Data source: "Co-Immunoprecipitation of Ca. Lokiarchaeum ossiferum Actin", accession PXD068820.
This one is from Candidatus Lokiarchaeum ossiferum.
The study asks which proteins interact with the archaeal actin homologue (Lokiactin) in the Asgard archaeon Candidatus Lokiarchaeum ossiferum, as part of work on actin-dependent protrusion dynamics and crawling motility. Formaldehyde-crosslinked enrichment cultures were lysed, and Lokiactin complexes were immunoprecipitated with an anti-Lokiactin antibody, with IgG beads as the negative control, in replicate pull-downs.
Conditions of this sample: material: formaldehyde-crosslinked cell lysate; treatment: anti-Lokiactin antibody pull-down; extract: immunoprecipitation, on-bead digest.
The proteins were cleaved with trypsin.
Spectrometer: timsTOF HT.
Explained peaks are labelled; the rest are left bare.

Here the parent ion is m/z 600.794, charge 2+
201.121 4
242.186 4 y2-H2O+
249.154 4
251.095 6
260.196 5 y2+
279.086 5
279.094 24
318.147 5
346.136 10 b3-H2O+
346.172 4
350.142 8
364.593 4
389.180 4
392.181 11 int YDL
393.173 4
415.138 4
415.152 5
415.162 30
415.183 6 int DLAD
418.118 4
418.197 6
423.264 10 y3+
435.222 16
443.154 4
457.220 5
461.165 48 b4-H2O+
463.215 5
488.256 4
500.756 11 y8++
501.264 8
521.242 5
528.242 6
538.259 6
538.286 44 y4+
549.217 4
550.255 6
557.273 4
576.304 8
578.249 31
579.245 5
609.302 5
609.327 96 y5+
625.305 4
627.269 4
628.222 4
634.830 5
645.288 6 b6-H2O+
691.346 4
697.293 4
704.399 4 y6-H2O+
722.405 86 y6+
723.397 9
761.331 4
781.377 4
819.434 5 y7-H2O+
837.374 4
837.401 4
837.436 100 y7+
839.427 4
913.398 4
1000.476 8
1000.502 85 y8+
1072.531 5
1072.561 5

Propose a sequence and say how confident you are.
1. EAYDLADYIK: very strong, 99%

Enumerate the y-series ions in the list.
y2, y3, y4, y5, y6, y7 and y8.